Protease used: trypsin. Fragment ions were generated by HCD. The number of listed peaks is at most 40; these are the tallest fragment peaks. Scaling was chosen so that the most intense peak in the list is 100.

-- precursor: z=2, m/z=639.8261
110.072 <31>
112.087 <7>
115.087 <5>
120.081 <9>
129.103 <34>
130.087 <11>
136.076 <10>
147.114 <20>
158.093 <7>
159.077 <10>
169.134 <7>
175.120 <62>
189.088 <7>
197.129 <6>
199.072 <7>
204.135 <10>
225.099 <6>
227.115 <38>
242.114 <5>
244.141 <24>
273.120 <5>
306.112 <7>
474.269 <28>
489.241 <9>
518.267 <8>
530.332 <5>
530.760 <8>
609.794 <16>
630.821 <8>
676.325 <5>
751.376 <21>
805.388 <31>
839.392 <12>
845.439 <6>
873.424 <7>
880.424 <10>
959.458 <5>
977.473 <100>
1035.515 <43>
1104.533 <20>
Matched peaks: {"immonium R-NH3": 112.087, "immonium Y": 136.076, "y1-NH3": 158.093, "int PV-CO": 169.134, "y1": 175.120, "int PV": 197.129, "b2-NH3": 227.115, "b2": 244.141, "y2-NH3": 273.120, "y4": 474.269, "prec-H2O++": 630.821, "y6": 676.325, "b7": 805.388, "y7": 839.392, "y9": 1035.515, "b10": 1104.533}
Rank 1: SRPVYSDLADR (prob. 99%)
Monoisotopic mass: 1277.6364 Da
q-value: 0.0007
Order not fixed by the main ion series: S1-R2, P3-V4, S6-D7, L8-D10